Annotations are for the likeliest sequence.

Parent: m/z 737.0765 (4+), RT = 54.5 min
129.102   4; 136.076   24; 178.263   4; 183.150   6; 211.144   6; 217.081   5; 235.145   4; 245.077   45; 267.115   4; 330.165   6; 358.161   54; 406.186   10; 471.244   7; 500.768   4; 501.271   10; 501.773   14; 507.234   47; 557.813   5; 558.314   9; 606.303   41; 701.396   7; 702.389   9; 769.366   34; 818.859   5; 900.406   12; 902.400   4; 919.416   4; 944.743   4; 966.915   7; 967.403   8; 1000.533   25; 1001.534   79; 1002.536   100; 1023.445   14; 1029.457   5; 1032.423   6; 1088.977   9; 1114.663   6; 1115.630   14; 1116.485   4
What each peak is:
136.076  imm Y
183.150  a2
211.144  b2
406.186  y3
507.234  y4
606.303  y5
769.366  y6
818.859  y14²⁺
900.406  y7
944.743  y24³⁺
1023.445  b18²⁺
1029.457  y8
1088.977  b19²⁺
1116.485  y9
Interpretation: LPVDKTTSC[Carbamidomethyl]C[Carbamidomethyl]FGGKDYSEMYVTC[Carbamidomethyl]AR
Estimated confidence: 0.90
Runners-up: -
Error: -3.2 ppm; Intensity explained: 33%; Backbone bonds with an ion: 10 of 24; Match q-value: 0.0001; Stretches of unproven order: V3-F11, G12-Y16, C23-R25

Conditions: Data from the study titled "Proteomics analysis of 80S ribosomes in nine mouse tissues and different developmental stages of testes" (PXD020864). Biological source: Mus musculus. Experimental condition: material: liver; time: adult; extract: 80S ribosome (monosome) proteins. Digest: trypsin. Acquisition details: instrument Orbitrap Fusion Lumos, fragmentation HCD.